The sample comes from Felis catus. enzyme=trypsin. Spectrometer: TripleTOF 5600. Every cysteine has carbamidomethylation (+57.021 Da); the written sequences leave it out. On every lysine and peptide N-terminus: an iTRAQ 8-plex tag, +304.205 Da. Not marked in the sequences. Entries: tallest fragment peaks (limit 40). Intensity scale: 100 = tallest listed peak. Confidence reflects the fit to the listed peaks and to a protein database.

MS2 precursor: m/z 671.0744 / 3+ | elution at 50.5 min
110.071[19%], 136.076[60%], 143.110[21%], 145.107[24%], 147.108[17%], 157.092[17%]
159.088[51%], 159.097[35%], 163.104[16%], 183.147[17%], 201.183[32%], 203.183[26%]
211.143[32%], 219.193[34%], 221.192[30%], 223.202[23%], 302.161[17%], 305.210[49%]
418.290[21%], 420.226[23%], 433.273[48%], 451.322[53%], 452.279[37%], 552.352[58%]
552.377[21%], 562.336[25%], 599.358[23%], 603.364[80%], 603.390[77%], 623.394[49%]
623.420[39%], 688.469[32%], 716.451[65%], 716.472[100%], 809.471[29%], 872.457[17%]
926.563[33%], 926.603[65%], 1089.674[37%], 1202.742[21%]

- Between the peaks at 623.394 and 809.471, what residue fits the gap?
  Gap 186.077: tryptophan (W), residue mass 186.079.

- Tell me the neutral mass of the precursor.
  2010.201 Da, from (m/z − 1.00728) × 3.

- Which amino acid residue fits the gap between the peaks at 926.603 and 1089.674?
  The match is tyrosine (Y): gap 163.071, residue mass 163.063.

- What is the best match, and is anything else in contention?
  QLGLPLYLWATK (confident)

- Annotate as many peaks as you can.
  451.32 y1, 623.39 y3, 809.47 y4, 433.27 b1, 716.45 b4, 926.60 b6, 1089.67 b7, 1202.74 b8, 688.47 a4, 136.08 imm Y, 305.21 whole tag

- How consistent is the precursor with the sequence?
  Taking 671.0782 as the calculated m/z, the error equals -5.6 ppm.

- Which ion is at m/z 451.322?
  That peak, m/z 451.322, is y1: the last residue (K), charge 1+.